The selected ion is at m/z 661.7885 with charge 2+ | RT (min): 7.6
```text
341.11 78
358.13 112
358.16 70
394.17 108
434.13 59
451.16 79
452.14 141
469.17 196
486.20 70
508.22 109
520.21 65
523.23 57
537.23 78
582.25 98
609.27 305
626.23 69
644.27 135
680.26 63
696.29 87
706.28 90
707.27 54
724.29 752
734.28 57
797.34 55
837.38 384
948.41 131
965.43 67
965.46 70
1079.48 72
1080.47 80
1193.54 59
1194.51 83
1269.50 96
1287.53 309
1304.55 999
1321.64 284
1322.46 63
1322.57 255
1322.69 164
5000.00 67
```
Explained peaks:
| m/z | ion |
|---|---|
| 394.17 | y3 +SC(cam)K |
| 508.22 | y4 +N |
| 609.27 | y5 +T |
| 724.29 | y6 +D |
| 837.38 | y7 +L |
| 965.43 | y8 +Q |
| 1079.48 | y9 +N |
| 1194.51 | y10 +D |
| 358.13 | b3 +QDN |
| 486.20 | b4 +Q |
| 706.28 | y6-H2O |
| 707.27 | y6-NH3 |
| 948.41 | y8-NH3 |
| 341.11 | b3-NH3 |
| 469.17 | b4-NH3 |
| 582.25 | b5-NH3 |
| 696.29 | b6-H2O |
| 797.34 | b7-H2O |
| 1322.57 | prec |
| 1080.47 | y9 13C |
Matches:
1. QDNQLDTNSC(cam)K (99%)
Calculated mass: 1321.5568 Da
Mass error: +4.2 ppm
Backbone bonds with an ion: 8 of 10
Neutral mass: 1321.562 Da

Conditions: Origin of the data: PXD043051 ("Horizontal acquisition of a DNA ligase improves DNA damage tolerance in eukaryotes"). Species: Adineta vaga. The sample: material: whole animal soluble protein extract. Digested with trypsin. Recorded on timsTOF Pro.